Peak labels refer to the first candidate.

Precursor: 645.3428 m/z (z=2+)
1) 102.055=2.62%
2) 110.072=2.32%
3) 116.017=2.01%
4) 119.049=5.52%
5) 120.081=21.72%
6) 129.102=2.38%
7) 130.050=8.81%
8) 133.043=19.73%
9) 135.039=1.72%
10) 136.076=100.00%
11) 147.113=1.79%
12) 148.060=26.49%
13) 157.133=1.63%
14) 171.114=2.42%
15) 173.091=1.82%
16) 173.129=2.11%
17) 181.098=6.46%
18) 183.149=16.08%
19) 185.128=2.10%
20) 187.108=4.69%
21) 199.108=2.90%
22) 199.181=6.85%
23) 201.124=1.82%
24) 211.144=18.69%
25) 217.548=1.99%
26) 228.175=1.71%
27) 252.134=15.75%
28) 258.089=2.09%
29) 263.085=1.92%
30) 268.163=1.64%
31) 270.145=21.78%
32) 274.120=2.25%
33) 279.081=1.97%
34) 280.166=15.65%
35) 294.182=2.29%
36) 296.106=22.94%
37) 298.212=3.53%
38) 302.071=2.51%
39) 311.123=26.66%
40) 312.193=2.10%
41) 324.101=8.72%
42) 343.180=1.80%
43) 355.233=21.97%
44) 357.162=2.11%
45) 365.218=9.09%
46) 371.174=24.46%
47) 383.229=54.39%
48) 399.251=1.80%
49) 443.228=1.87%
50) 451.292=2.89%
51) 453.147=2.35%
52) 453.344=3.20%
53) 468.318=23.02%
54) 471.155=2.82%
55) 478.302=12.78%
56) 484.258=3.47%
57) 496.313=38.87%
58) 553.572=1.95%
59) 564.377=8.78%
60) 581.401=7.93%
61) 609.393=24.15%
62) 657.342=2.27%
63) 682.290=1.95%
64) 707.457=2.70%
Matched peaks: Y immonium = 136.08, b4 = 383.23, b5 = 496.31, y2 = 311.12, y1 = 148.06, int(PLC(cam)) = 371.17, b6 = 609.39, a5 = 468.32, int(C(cam)Y-28) = 296.11, a4 = 355.23, int(PTA) = 270.15, C(cam) immonium = 133.04, b2 = 211.14, a2 = 183.15, int(PTA-18) = 252.13, b5-18 = 478.30, b4-18 = 365.22, y1-18 = 130.05, int(C(cam)Y) = 324.10, a6 = 581.40, int(PT-18) = 181.10, int(AII) = 298.21, int(IPLC(cam)) = 484.26, int(PT) = 199.11, y3 = 471.16, E immonium = 102.06, int(PT-28) = 171.11, y3-18 = 453.15, b3-18 = 294.18, int(LC(cam)) = 274.12, int(AI) = 185.13, b3 = 312.19, int(TA) = 173.09, int(AI-28) = 157.13
Ranked matches:
- LPTAIIPLC(cam)YE: 99%
Error: -2.1 ppm; Backbone bonds with an ion: 8 of 10; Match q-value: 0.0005; Species: Mus musculus; Measured neutral mass: 1288.671 Da; Termini: one end was not made by the enzyme

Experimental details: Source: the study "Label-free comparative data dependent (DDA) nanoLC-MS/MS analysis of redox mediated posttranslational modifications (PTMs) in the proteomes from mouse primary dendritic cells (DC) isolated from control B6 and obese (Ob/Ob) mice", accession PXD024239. The sample originates from Mus musculus. Enzymatic digestion was performed using trypsin. Instrument = Q Exactive HF.